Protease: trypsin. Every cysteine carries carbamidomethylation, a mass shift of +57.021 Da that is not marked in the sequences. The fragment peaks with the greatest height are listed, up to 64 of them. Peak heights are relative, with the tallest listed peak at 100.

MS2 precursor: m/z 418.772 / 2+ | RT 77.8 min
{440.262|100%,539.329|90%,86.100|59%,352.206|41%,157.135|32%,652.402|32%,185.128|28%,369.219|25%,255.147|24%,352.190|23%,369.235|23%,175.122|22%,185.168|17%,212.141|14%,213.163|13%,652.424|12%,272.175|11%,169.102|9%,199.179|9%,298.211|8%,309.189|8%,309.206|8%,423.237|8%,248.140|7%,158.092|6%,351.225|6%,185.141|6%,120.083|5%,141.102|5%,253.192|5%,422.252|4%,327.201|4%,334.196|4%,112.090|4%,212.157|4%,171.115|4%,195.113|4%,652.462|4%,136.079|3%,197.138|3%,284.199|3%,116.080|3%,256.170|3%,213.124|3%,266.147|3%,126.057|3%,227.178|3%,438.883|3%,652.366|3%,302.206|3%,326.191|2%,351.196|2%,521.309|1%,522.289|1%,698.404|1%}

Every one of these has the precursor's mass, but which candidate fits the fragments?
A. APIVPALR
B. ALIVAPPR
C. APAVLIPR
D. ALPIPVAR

Choice B, ALIVAPPR.

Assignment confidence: high
Marked peaks: {"157.135": "a2", "158.092": "y1-NH3", "175.122": "y1", "185.128": "b2", "195.113": "internal-PP", "199.179": "internal-LI-CO", "227.178": "internal-LI", "255.147": "y2-NH3", "272.175": "y2", "284.199": "internal-IVA", "298.211": "b3", "369.219": "y3", "422.252": "y4-H2O", "423.237": "y4-NH3", "440.262": "y4", "539.329": "y5", "652.424": "y6"}